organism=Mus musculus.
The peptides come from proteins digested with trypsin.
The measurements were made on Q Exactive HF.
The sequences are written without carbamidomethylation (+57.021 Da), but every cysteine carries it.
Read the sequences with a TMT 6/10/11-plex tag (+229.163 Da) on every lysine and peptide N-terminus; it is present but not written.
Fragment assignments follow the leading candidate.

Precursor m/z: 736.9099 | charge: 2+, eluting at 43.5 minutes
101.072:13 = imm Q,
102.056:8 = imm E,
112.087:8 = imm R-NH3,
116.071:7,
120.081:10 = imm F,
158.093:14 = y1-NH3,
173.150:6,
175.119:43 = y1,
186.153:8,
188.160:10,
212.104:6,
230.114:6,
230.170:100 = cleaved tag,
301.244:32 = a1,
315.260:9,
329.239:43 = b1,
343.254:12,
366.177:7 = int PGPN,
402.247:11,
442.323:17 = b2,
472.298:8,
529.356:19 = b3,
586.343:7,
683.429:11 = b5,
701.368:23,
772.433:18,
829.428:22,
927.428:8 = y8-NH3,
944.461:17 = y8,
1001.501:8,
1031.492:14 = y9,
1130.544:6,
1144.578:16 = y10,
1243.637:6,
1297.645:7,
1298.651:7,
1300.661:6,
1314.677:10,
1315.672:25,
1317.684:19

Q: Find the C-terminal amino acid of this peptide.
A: Arginine (R)

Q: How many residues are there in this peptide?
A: 11 residues.

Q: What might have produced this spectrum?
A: VISPGPNFQER
Confidence: very strong, 99%

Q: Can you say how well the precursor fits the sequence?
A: A theoretical m/z of 736.9066 puts the error at +4.5 ppm.

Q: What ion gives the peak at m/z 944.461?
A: mz=944.461; ion=y8; description=the last 8 residues (PGPNFQER), charge 1+

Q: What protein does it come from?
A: Palmdelphin (Palmd, Q9JHU2), residues 276 to 286.